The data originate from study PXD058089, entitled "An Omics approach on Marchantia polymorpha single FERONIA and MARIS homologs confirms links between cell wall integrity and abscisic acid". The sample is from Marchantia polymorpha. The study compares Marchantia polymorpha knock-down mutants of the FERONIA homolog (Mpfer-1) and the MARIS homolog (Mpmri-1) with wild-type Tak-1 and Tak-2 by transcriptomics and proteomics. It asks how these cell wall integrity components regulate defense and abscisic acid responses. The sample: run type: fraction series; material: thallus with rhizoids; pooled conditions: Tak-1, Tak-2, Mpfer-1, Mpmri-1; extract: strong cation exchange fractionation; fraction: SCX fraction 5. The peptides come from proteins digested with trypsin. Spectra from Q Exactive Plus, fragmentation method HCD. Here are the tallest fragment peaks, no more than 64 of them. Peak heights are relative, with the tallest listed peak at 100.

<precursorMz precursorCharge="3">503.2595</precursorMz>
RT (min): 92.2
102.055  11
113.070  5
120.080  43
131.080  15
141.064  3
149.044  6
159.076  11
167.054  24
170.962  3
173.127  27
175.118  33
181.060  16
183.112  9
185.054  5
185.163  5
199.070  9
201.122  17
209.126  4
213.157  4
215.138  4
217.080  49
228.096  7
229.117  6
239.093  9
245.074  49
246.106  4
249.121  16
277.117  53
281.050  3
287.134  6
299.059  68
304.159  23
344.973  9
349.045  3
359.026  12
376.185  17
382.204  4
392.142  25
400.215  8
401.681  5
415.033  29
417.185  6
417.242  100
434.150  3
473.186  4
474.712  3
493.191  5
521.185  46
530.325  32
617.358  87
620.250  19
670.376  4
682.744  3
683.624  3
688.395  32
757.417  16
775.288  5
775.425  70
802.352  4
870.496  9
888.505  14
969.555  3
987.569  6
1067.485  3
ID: DEFEVLSASILER (0.99)
Chemical formula: C66H106N16O24 | Calculated monoisotopic mass: 1506.7566 Da | Explained intensity: 78% | Source protein: Uncharacterized protein (AXG93_209s1180, A0A176VHK3) | Taxon: Marchantia polymorpha
Annotated peaks:
immonium E	102.055
immonium F	120.080
internal SA-CO	131.080
internal SA-H2O	141.064
internal SA	159.076
internal LS-CO	173.127
y1	175.118
internal LS-H2O	183.112
internal VL-CO	185.163
internal LS	201.122
y3(2+)	209.126
internal VL	213.157
a2	217.080
internal SAS-H2O	228.096
internal EV	229.117
b2	245.074
internal SAS	246.106
internal EF-CO	249.121
internal EF	277.117
y2-NH3	287.134
y2	304.159
internal FEV	376.185
b3	392.142
y3-NH3	400.215
y3	417.242
a4	493.191
b4	521.185
y4	530.325
y5	617.358
b5	620.250
y6-H2O	670.376
y6	688.395
y7-H2O	757.417
y7	775.425
b7-H2O	802.352
y8-H2O	870.496
y8	888.505
y9	987.569